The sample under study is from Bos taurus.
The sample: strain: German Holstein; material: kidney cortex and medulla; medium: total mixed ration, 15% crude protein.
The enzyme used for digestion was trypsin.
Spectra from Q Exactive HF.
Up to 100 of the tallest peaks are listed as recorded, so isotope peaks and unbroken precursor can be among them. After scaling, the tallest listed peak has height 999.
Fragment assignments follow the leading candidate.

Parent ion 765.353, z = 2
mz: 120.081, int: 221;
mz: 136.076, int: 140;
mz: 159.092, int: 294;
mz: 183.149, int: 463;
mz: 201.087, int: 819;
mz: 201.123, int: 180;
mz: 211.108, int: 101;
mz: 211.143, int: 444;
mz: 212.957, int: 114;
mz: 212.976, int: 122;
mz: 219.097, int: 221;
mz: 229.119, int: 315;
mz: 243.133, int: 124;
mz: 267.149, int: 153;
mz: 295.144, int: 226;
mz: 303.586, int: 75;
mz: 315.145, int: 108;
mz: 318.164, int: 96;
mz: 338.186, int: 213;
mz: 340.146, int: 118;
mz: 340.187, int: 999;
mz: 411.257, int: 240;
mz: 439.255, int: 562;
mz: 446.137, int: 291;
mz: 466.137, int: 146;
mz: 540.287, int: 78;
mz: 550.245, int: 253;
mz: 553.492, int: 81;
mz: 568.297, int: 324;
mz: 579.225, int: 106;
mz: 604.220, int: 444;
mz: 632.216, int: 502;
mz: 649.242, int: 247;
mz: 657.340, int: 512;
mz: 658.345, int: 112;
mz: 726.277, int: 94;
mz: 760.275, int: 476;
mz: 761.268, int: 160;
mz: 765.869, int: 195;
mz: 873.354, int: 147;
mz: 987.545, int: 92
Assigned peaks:
y2 +EA	219.10
y3 +V	318.16
y6 +PIE	657.34
b2 +FF	295.14
b3 +C[+47.9847]	446.14
b4 +W	632.22
b5 +Q	760.28
b6 +I	873.35
y2-H2O	201.09
a2	267.15
a4	604.22
PIE internal	340.19
PIEV internal	439.26
C[+47.9847]WQ internal	466.14
PIEVE internal	568.30
C[+47.9847]WQI internal	579.23
imm. F	120.08
imm. W	159.09
y6+i	658.35
Leading candidate: FFC[+47.9847]WQIPIEVEA (90%)
Observed mass: 1528.691 Da